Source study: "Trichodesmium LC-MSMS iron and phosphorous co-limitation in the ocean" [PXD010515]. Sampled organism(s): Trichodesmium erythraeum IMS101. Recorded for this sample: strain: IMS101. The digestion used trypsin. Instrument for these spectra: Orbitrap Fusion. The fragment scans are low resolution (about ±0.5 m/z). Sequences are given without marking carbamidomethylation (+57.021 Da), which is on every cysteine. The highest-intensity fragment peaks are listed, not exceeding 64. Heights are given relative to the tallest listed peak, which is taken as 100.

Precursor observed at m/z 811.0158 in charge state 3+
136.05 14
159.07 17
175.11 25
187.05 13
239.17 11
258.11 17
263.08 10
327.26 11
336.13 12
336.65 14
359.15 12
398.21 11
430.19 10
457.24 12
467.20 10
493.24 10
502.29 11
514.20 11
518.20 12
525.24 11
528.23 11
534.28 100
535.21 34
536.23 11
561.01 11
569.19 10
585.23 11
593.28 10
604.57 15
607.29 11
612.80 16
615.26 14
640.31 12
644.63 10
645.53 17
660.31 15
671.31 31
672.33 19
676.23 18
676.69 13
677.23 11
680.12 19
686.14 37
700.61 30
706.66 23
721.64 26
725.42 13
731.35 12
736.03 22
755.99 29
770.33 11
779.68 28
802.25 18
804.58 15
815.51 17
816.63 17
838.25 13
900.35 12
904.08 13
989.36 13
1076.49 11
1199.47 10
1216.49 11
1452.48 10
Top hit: ENTSHAWYNEGDENIHPFDR 0.90
Molecular formula: C105H143N31O37; Precursor error: -0.2 ppm; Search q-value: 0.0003; Taxon: Trichodesmium erythraeum; Measured neutral mass: 2430.026 Da; Residues the ladder does not order: E1-H5, W7-Y8, N9-E10, E13-I15, P17-D19
Annotated peaks: 534.28 = y(4); 535.21 = y(4) isotope; 671.31 = y(5); 175.11 = y(1); 815.51 = b(14)-H2O^2+; 159.07 = immonium W; 645.53 = b(11)^2+; 136.05 = immonium Y; 989.36 = b(8); 640.31 = b(6); 336.13 = y(5)^2+; 514.20 = y(8)^2+; 569.19 = b(5); 1199.47 = y(10)